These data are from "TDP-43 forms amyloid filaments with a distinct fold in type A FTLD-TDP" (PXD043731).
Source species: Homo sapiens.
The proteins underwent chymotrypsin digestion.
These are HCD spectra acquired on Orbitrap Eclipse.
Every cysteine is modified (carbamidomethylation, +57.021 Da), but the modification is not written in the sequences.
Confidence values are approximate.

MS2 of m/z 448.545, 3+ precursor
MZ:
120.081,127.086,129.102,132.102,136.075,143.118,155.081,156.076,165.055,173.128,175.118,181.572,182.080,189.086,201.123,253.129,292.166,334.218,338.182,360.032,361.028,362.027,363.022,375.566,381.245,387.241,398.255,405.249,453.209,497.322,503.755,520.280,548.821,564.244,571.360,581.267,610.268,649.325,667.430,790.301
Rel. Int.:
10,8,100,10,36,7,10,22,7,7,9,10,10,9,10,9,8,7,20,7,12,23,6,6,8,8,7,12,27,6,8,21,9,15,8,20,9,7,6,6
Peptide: KYIDENQDRY, probability 0.99
Chemical formula: C58H86N16O21 | Calculated monoisotopic mass: 1342.6153 Da | Bond coverage: 8 of 9 | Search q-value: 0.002 | Protein match: Cytosolic non-specific dipeptidase (CNDP2, Q96KP4) | Measured neutral mass: 1342.613 Da | Residues whose order the peaks leave open: K1-Y2
Peak annotations:
182.080 → y1
338.182 → y2
453.209 → y3
581.267 → y4
292.166 → b2
405.249 → b3
520.280 → b4
649.325 → b5
564.244 → y4-NH3
387.241 → b3-H2O
136.075 → imm. Y